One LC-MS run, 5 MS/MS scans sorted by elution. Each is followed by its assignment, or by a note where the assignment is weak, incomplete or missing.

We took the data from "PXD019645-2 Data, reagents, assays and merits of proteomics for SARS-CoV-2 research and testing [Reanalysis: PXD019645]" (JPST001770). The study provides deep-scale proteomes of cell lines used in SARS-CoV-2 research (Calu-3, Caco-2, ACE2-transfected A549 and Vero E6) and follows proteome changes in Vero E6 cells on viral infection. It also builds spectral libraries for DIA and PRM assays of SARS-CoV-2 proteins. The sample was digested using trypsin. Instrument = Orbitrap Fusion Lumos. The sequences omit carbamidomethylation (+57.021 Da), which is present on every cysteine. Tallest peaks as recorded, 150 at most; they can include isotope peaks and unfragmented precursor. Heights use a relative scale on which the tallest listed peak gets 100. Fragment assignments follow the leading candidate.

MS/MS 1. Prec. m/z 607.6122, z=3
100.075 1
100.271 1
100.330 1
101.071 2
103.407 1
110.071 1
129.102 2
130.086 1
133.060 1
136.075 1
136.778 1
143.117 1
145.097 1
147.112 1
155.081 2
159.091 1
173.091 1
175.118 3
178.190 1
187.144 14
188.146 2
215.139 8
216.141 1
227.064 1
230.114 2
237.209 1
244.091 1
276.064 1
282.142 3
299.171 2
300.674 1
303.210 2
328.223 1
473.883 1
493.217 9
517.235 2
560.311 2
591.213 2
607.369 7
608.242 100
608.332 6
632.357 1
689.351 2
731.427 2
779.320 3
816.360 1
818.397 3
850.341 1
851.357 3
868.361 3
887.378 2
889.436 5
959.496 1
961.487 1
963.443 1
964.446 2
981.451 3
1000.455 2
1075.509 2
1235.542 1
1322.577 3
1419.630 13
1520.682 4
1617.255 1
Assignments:
mz,ion
175.118,y(1)
303.210,y(2)
560.311,y(5)
689.351,y(6)
818.397,y(7)
889.436,y(8)
1075.509,y(9)
1235.542,y(10)
1322.577,y(11)
1419.630,y(12)
1520.682,y(13)
173.091,b(2)
816.360,y(14)-NH3++
155.081,b(2)-H2O
145.097,a(2)
101.071,Q immonium
159.091,W immonium
Proposed sequence: ATQTPSCWAEEGAEKR
Probability: 99%

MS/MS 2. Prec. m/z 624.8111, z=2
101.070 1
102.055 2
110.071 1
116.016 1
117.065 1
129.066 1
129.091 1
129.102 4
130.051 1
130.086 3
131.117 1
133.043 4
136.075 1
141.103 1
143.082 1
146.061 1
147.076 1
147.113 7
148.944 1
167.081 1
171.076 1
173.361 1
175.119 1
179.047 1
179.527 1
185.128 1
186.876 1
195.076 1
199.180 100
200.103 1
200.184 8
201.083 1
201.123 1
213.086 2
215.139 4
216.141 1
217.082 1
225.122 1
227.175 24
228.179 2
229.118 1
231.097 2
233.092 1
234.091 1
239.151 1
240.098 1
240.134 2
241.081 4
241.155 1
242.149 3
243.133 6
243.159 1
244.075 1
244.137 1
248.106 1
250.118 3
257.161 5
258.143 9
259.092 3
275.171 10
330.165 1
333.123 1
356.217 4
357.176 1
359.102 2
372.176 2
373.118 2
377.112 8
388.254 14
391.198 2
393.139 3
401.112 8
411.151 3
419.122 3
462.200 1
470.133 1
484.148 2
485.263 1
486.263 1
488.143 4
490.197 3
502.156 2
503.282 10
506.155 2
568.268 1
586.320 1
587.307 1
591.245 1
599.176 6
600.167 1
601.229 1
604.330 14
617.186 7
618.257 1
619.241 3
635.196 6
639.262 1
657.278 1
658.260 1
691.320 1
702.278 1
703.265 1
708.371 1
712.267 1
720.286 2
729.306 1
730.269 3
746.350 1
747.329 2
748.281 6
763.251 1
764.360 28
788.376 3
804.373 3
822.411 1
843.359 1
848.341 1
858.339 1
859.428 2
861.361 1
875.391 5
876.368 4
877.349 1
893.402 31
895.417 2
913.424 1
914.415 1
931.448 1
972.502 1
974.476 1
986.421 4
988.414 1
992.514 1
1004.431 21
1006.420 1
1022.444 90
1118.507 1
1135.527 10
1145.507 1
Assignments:
mz,ion
147.113,y(1)
275.171,y(2)
388.254,y(3)
503.282,y(4)
604.330,y(5)
764.360,y(6)
893.402,y(7)
1022.444,y(8)
1135.527,y(9)
568.268,y(9)++
227.175,b(2)
356.217,b(3)
485.263,b(4)
861.361,b(7)
129.102,y(1)-H2O
130.086,y(1)-NH3
257.161,y(2)-H2O
258.143,y(2)-NH3
586.320,y(5)-H2O
587.307,y(5)-NH3
747.329,y(6)-NH3
875.391,y(7)-H2O
876.368,y(7)-NH3
1004.431,y(8)-H2O
1118.507,y(9)-NH3
843.359,b(7)-H2O
199.180,a(2)
201.123,int. DL-CO
215.139,int. IE-CO
217.082,int. TD
225.122,int. IE-H2O
229.118,int. DL
231.097,int. EE-CO
241.081,int. EE-H2O
242.149,int. LQ
243.133,int. IE
259.092,int. EE
330.165,int. TDL
357.176,int. DLQ
359.102,int. CTD-H2O
372.176,int. IEE
377.112,int. CTD
401.112,int. EEC-H2O
419.122,int. EEC
490.197,int. CTDL
506.155,int. ECTD
101.070,Q immonium
102.055,E immonium
133.043,C(cam) immonium
200.184,a(2) iso1
216.141,int. IE-CO iso1
228.179,b(2) iso1
244.137,int. IE iso1
Proposed sequence: LIEECTDLQK
Probability: 99%

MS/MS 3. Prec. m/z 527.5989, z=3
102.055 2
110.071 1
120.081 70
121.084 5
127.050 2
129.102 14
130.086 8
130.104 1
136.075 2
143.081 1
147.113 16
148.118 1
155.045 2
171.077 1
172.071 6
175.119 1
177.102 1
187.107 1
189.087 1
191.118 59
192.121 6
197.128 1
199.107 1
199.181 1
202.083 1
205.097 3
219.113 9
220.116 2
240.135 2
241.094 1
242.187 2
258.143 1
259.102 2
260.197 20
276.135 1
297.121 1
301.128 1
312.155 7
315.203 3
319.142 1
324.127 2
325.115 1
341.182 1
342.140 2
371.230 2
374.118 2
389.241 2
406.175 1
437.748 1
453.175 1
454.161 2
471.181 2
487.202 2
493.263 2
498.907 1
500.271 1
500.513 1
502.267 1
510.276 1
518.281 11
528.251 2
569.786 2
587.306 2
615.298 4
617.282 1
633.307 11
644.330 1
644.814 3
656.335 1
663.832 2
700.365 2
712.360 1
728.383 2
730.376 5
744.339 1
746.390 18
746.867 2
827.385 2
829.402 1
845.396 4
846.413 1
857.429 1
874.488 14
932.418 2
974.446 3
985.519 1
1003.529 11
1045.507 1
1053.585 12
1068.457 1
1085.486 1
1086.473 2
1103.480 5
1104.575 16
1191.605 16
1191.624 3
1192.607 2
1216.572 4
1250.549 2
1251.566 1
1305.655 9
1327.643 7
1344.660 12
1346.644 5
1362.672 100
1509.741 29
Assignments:
mz,ion
147.113,y(1)
260.197,y(2)
389.241,y(3)
518.281,y(4)
633.307,y(5)
746.390,y(6)
874.488,y(7)
437.748,y(7)++
1003.529,y(8)
502.267,y(8)++
1104.575,y(9)
1191.605,y(10)
1305.655,y(11)
1362.672,y(12)
1509.741,y(13)
219.113,b(2)
276.135,b(3)
129.102,y(1)-H2O
130.086,y(1)-NH3
242.187,y(2)-H2O
371.230,y(3)-H2O
500.271,y(4)-H2O
615.298,y(5)-H2O
728.383,y(6)-H2O
985.519,y(8)-H2O
493.263,y(8)-H2O++
587.306,y(10)-H2O++
644.330,y(11)-H2O++
644.814,y(11)-NH3++
1344.660,y(12)-H2O
746.867,y(13)-NH3++
191.118,a(2)
171.077,int. ST-H2O
172.071,int. GN
177.102,int. FG-CO
189.087,int. ST
202.083,int. NS
205.097,int. FG
240.135,int. EK-H2O
241.094,int. GNS-H2O
258.143,int. EK
259.102,int. GNS
319.142,int. FGN
374.118,int. DEE
406.175,int. FGNS
487.202,int. LDEE
102.055,E immonium
120.081,F immonium
121.084,F immonium iso1
130.104,y(1)-H2O iso1
192.121,a(2) iso1
220.116,b(2) iso1
1192.607,y(10) iso1
Proposed sequence: AFGNSTEKLDEELK
Probability: 99%

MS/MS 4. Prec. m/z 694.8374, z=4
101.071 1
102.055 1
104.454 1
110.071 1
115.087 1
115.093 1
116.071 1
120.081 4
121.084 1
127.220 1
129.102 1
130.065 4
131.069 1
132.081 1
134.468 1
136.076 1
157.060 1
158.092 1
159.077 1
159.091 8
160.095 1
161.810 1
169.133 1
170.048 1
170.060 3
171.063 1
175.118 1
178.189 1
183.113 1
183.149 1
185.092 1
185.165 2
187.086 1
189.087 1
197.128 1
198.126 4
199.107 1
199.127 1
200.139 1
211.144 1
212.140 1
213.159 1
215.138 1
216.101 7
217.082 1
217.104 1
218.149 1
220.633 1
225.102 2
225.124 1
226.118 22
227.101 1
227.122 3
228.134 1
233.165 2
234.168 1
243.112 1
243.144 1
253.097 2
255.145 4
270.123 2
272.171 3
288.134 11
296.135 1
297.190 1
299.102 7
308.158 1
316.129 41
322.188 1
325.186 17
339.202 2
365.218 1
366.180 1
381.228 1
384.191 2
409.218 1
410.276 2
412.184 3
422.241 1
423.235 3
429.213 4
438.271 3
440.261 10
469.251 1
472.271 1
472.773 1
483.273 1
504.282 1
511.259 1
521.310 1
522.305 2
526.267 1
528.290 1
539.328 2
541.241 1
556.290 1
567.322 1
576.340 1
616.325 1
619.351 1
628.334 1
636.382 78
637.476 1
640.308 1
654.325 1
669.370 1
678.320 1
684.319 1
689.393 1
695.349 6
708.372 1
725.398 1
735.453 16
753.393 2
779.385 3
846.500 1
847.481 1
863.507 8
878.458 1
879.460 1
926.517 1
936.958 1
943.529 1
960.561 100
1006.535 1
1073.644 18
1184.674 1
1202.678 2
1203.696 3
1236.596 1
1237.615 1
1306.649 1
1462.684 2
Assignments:
mz,ion
175.118,y(1)
322.188,y(2)
469.251,y(3)
616.325,y(4)
779.385,y(5)
878.458,y(6)
1006.535,y(7)
1236.596,y(9)
1462.684,y(11)
556.290,b(5)
669.370,b(6)
158.092,y(1)-NH3
233.165,a(2)
528.290,a(5)
102.055,E immonium
110.071,H immonium
120.081,F immonium
136.076,Y immonium
121.084,F immonium iso1
234.168,a(2) iso1
Proposed sequence: FISAHLISESDNPEDDKVYFFFR
Probability: 60%
Probably mixed in: WELPQVPVPAPR (2+, m/z 694.89): y(2) 272.171, b(2) 316.129, b(3) 429.213, y(4) 440.261, b(4) 526.267, y(5) 539.328, y(6) 636.382, b(5) 654.325, y(7) 735.453, b(6) 753.393, y(8) 863.507, y(9) 960.561, y(10) 1073.644

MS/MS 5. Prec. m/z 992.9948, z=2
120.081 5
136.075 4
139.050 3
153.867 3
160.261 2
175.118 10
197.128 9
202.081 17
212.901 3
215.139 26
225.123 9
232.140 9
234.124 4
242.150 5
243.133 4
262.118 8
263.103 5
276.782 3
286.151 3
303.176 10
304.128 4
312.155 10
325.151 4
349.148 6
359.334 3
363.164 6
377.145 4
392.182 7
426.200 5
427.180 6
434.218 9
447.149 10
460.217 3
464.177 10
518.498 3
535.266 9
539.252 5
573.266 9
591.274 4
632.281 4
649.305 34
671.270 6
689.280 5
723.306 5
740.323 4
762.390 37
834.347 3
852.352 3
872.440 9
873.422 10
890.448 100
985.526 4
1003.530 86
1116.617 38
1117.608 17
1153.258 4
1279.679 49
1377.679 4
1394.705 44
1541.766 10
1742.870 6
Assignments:
mz,ion
175.118,y(1)
232.140,y(2)
303.176,y(3)
434.218,y(4)
535.266,y(5)
649.305,y(6)
762.390,y(7)
890.448,y(8)
1003.530,y(9)
1116.617,y(10)
1279.679,y(11)
1394.705,y(12)
1541.766,y(13)
243.133,b(2)
591.274,b(5)
286.151,y(3)-NH3
632.281,y(6)-NH3
872.440,y(8)-H2O
873.422,y(8)-NH3
985.526,y(9)-H2O
1377.679,y(12)-NH3
225.123,b(2)-H2O
312.155,b(3)-H2O
426.200,b(4)-H2O
427.180,b(4)-NH3
573.266,b(5)-H2O
689.280,b(6)-NH3
215.139,a(2)
202.081,int. SN
234.124,int. NF-CO
242.150,int. IQ
262.118,int. NF
263.103,int. FD
349.148,int. SNF
377.145,int. NFD
392.182,int. DYL
460.217,int. INTM
464.177,int. SNFD
539.252,int. FDYL
120.081,F immonium
136.075,Y immonium
Proposed sequence: EISNFDYLIQINTMAGR
Probability: 60%
Not ruled out: EISNFDYLIQLNTMAGR, probability 40%
The sequence fits with Ile and with Leu.